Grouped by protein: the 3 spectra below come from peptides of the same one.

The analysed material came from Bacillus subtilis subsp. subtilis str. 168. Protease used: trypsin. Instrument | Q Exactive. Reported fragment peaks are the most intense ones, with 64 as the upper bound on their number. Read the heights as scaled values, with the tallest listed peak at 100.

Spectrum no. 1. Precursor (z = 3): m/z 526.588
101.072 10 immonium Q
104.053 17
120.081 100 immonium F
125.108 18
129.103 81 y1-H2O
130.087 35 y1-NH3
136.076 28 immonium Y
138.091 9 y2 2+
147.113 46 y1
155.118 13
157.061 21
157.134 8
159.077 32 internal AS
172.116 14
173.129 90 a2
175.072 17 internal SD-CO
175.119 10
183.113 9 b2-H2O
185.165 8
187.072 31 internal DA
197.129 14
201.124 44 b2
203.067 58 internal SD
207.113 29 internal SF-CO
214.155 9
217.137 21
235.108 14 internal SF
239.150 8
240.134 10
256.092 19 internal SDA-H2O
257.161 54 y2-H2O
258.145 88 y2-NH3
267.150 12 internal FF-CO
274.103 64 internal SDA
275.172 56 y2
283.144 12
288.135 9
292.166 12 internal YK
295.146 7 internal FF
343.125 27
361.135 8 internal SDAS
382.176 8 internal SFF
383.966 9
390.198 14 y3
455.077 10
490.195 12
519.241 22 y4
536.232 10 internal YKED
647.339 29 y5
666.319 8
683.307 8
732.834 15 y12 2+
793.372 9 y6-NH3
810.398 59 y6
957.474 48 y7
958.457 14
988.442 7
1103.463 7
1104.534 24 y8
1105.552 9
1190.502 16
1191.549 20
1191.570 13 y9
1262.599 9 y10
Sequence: LSDASFFYKEDQK
Chance of being right: 0.99

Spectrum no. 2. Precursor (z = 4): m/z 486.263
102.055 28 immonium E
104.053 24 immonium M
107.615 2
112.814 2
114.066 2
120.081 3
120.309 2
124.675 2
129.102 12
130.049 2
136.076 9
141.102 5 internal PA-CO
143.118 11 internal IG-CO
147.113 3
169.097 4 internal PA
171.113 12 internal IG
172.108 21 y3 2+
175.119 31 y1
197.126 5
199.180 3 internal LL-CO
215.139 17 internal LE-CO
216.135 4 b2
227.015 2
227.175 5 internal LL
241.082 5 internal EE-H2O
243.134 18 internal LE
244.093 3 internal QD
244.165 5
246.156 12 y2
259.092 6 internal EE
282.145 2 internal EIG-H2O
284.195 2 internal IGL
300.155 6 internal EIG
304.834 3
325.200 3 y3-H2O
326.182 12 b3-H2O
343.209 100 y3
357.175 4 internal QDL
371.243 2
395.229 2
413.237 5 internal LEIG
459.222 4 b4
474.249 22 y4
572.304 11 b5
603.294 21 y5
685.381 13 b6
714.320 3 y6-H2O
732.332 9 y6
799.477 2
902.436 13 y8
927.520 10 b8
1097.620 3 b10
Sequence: SKQDLLLEIGLEEMPAR
Chance of being right: 0.99

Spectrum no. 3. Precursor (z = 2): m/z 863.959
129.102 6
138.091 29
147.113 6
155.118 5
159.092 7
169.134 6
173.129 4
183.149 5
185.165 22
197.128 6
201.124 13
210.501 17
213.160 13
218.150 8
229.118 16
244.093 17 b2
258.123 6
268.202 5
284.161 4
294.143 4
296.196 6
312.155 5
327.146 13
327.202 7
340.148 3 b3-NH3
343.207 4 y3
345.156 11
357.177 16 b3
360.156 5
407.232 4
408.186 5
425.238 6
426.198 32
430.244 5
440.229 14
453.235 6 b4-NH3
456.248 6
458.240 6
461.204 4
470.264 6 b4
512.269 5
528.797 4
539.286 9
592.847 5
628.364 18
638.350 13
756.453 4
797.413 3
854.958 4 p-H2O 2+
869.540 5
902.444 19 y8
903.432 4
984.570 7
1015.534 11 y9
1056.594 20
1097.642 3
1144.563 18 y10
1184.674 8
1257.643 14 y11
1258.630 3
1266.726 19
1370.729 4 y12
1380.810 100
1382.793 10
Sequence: QDLLLEIGLEEMPAR
Chance of being right: 0.99

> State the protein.
Glycine--tRNA ligase beta subunit (glyS, P54381).

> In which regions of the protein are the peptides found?
SKQDLLLEIGLEEMPAR (2-18), QDLLLEIGLEEMPAR (4-18), LSDASFFYKEDQK (324-336).

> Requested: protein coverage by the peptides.
30 of 679 residues; coverage 4%.